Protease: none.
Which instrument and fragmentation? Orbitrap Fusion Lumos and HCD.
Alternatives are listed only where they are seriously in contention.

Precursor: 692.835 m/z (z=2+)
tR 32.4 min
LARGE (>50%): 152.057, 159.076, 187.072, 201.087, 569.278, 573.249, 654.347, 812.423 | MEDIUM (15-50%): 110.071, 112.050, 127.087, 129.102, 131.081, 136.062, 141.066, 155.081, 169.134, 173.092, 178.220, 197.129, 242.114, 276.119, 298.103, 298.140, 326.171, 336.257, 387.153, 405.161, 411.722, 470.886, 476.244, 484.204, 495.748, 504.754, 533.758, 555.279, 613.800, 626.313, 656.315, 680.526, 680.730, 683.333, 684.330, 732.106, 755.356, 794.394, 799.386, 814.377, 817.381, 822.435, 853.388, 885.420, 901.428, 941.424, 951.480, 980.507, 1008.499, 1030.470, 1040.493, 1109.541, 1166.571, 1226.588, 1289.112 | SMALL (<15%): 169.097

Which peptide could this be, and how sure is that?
{"ASPVEKEAPAEGEA": 0.99}

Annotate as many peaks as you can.
276.119 y3
405.161 y4
573.249 y6
901.428 y9
1030.470 y10
1226.588 y12
613.800 y12++
159.076 b2
812.423 b8
980.507 b10
1109.541 b11
555.279 b11++
1166.571 b12
201.087 y2-H2O
387.153 y4-H2O
141.066 b2-H2O
131.081 a2
298.140 int. EAP
326.171 int. PVE
484.204 int. PAEGE
654.347 int. PVEKEA

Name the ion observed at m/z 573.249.
For m/z 573.249, the assignment is y6: the last 6 residues (PAEGEA), charge 1+.

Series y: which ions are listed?
y3, y4, y6, y9, y10 and y12.

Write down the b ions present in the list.
b2, b8, b10, b11 and b12.

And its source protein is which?
Myristoylated alanine-rich C-kinase substrate (MARCKS, P29966), residues 100 to 113.